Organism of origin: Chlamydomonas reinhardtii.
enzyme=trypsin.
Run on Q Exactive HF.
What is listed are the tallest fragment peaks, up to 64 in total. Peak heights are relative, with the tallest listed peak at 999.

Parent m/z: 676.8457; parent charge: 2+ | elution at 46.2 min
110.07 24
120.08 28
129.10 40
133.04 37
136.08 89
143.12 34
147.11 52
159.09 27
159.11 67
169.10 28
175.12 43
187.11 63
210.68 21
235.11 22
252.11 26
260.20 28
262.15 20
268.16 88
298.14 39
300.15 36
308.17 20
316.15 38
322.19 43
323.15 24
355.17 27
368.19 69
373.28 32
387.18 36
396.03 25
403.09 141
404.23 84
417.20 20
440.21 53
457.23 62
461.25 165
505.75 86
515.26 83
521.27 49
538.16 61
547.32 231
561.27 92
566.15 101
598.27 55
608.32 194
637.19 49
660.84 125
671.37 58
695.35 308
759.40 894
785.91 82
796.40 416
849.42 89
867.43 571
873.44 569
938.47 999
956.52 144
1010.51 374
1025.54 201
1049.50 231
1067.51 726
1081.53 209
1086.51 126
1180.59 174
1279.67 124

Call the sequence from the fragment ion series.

The precursor ion at m/z 676.8457 carries charge 2+, so its neutral mass is 1351.677 Da.

y ladder from the C-terminus, baseline water + proton = 19.018:
y1 147.11: +128.09 = K
y3 404.23: +257.12 = maybe A + W, or E + K, or E + Q; order not shown
y4 461.25: +57.02 = G
y5 608.32: +147.07 = F
y6 695.35: +87.03 = S
y7 796.40: +101.05 = T
y8 867.43: +71.03 = A
y9 938.47: +71.04 = A
y10 1067.51: +129.04 = E
Spacing between the final y ion and MH+: 285.17 = a gap of unknown composition

These steps get as far as [285.17]EAATSFG[257.12]K, leaving the gaps open.

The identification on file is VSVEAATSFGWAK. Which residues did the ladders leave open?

The gap of 285.17 is VSV, calculated 285.169.
The gap of 257.12 is WA, calculated 257.116.
Its calculated mass is 1351.677 Da, and the precursor gives 1351.677.

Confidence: 0.99
What each peak is: 120.08 = Imm-F | 129.10 = y1-H2O | 147.11 = y1 | 159.09 = Imm-W | 159.11 = a2 | 169.10 = b2-H2O | 187.11 = b2 | 235.11 = internal SF | 268.16 = b3-H2O | 300.15 = internal VEA | 316.15 = internal SVE | 387.18 = internal SVEA | 404.23 = y3 | 461.25 = y4 | 608.32 = y5 | 695.35 = y6 | 796.40 = y7 | 849.42 = y8-H2O | 867.43 = y8 | 938.47 = y9 | 1049.50 = y10-H2O | 1067.51 = y10